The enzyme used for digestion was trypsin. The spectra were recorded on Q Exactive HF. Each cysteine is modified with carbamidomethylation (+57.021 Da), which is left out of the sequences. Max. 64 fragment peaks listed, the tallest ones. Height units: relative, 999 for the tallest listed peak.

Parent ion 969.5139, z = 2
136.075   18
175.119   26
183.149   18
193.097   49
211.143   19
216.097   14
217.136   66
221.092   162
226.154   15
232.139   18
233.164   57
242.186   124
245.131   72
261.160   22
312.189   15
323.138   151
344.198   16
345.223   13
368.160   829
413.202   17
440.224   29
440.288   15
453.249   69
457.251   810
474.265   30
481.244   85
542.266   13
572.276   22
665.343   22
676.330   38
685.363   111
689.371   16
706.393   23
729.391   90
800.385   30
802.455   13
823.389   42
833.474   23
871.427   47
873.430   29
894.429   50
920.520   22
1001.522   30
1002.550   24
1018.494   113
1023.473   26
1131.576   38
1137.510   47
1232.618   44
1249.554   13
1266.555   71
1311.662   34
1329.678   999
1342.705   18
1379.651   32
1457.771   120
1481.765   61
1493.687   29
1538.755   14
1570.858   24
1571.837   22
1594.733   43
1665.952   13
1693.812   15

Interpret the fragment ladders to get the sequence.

Neutral precursor mass: 1937.013 Da, from m/z 969.5139 at charge 2+.

y ions, from the C-terminus, starting at water plus a proton (19.018):
y1 175.119: +156.101 = R
y ion 457.251: +282.132 = a gap (residues unknown)
y ion 572.276: +115.025 = D
y ion 685.363: +113.087 = L/I
y ion 800.385: +115.022 = D
y ion 871.427: +71.042 = A
y ion 1018.494: +147.067 = F
y ion 1131.576: +113.082 = L/I
y ion 1232.618: +101.042 = T
y ion 1329.678: +97.060 = P
y ion 1457.771: +128.093 = K
y ion 1570.858: +113.087 = L/I
Final y -> MH+: 367.16 = a gap (residues unknown)

The b-ion series, read from the N-terminus, with a start of 1.007 (one proton):
b2 221.092: +220.085 = a gap, perhaps G + Y
b3 368.160: +147.068 = F
b4 481.244: +113.084 = L/I
b6 706.393: +225.149 = a gap, perhaps K + P
b8 920.520: +214.127 = a gap, perhaps L/I + T
b ion 1481.765: +561.245 = a gap (residues unknown)

Reading, N- to C-terminus: [gap 220.085]FLKPTLFADLD[gap 282.132]R (unresolved stretches are given as masses). Leu and Ile weigh the same, so both are written L.

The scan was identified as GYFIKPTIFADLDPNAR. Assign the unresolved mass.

GY accounts for the 220.085 gap (calc. 220.085).
PNA accounts for the 282.132 gap (calc. 282.133).
Its calculated mass is 1937.005 Da, and the precursor gives 1937.013.

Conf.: 99%
Peak identities: 136.075 is Imm-Y, 175.119 is y1, 193.097 is a2, 221.092 is b2, 226.154 is int. KP, 233.164 is int. FI-CO, 242.186 is int. IK, 261.160 is int. FI, 312.189 is int. PTI, 368.160 is b3, 440.224 is y4-NH3, 440.288 is int. IKPT, 453.249 is a4, 457.251 is y4, 481.244 is b4, 572.276 is y5, 665.343 is y12 2+, 685.363 is y6, 689.371 is b6-NH3, 706.393 is b6, 729.391 is y13 2+, 800.385 is y7, 871.427 is y8, 920.520 is b8, 1018.494 is y9, 1131.576 is y10, 1232.618 is y11, 1311.662 is y12-H2O, 1329.678 is y12, 1457.771 is y13, 1481.765 is b13, 1570.858 is y14